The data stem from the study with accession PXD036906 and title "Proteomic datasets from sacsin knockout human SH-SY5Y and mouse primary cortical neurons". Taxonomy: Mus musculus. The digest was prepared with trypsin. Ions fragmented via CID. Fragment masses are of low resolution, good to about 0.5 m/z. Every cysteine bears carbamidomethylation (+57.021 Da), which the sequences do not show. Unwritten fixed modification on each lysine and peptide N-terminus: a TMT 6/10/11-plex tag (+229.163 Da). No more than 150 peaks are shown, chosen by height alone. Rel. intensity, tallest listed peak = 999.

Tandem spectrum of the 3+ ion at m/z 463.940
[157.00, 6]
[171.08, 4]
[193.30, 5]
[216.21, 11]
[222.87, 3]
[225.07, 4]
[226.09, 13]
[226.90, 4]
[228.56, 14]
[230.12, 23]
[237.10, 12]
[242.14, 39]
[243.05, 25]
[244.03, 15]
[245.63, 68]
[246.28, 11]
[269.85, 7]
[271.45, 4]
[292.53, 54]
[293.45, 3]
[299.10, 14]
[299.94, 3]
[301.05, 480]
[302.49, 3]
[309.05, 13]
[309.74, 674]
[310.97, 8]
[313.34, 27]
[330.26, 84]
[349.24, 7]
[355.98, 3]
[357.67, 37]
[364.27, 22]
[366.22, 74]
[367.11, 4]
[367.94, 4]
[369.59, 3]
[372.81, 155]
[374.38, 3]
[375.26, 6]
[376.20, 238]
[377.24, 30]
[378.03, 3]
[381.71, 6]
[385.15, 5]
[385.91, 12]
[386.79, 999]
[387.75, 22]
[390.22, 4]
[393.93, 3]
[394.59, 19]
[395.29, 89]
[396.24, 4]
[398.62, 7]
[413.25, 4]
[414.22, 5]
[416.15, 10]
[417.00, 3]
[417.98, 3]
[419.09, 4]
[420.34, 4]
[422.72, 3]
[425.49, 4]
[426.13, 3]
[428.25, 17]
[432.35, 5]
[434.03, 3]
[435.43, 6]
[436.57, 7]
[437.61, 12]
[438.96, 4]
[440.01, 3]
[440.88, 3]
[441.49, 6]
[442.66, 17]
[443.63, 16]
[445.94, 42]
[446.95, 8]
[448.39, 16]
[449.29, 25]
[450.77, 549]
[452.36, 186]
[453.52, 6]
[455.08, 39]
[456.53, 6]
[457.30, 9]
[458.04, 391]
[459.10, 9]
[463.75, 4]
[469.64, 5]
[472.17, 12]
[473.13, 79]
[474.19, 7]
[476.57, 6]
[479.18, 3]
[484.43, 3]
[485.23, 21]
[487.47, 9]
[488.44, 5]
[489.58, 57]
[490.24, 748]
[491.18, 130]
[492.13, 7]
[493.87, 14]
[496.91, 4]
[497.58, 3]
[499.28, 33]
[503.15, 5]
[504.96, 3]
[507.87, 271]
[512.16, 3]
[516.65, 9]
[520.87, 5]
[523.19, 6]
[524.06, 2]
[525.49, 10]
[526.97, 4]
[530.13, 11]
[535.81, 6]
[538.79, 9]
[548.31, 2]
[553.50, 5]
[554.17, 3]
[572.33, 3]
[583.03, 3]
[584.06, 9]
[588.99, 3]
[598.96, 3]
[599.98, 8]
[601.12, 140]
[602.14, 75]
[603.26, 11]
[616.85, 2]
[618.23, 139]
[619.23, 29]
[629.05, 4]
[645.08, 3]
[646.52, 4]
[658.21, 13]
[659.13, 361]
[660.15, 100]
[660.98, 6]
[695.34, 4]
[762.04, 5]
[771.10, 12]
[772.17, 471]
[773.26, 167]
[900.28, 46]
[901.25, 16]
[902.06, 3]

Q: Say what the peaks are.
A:
376.20,y1
490.24,y2
245.63,y2(2+)
618.23,y3
309.74,y3(2+)
366.22,y4(2+)
659.13,b3
330.26,b3(2+)
772.17,b4
386.79,b4(2+)
900.28,b5
450.77,b5(2+)
507.87,b6(2+)
473.13,y2-NH3
601.12,y3-NH3
458.04,p-H2O(3+)
377.24,y1+i
474.19,y2-NH3+i
491.18,y2+i
619.23,y3+i
660.15,b3+i
773.26,b4+i
901.25,b5+i

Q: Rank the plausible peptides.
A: WWGLQNK
How sure: near certain, 99%